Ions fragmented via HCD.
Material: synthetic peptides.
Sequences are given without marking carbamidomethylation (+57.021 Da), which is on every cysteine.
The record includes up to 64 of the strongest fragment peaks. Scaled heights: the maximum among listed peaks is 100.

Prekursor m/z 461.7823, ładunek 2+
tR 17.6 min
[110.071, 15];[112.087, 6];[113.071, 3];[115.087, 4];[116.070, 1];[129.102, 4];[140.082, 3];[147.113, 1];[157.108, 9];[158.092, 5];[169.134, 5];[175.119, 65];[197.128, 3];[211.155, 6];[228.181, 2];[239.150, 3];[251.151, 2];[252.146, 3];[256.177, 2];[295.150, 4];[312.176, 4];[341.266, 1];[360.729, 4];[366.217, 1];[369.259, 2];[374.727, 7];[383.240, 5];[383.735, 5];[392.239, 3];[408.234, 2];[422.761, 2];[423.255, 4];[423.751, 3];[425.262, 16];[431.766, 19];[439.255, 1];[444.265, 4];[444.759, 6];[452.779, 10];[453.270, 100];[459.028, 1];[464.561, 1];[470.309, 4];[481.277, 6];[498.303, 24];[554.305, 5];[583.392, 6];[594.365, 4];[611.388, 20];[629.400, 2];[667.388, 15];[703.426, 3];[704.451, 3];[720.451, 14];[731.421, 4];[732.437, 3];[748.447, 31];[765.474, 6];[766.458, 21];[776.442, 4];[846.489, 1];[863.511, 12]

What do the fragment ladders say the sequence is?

The precursor m/z of 461.7823 at charge 2+ translates to a neutral mass of 921.550 Da.

For the y series, read from the C-terminus and start from water plus a proton (19.018):
y1 175.119: +156.101 = R
y2 312.176: +137.057 = H
y3 425.262: +113.086 = L/I
y4 554.305: +129.043 = E
y5 667.388: +113.083 = L/I
y6 766.458: +99.070 = V
Beyond the last y ion, up to the whole peptide (MH+): 156.10 = R

b ions: N-terminus first, starting mass one proton (1.007):
b2 256.177: +255.170 = tentatively R + V, order unknown
b3 369.259: +113.082 = L/I
b4 498.303: +129.044 = E
b5 611.388: +113.085 = L/I
b6 748.447: +137.059 = H
MH+ - H2O - last b ion: 156.10 = R

The peptide comes out as RVLELHR, calculated mass 921.551 Da. Note that the steps do not separate L from I.

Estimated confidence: 99%
Assignments: 175.119 is y1; 312.176 is y2; 425.262 is y3; 554.305 is y4; 667.388 is y5; 766.458 is y6; 383.735 is y6^2; 256.177 is b2; 369.259 is b3; 498.303 is b4; 611.388 is b5; 748.447 is b6; 374.727 is b6^2; 157.108 is y1-18; 158.092 is y1-17; 295.150 is y2-17; 408.234 is y3-17; 239.150 is b2-17; 481.277 is b4-17; 594.365 is b5-17; 731.421 is b6-17; 366.217 is b6-17^2; 228.181 is a2; 341.266 is a3; 470.309 is a4; 583.392 is a5; 720.451 is a6; 452.779 is prec-18^2; 453.270 is prec-17^2; 251.151 is internal LH; 110.071 is imm H; 112.087 is imm R-17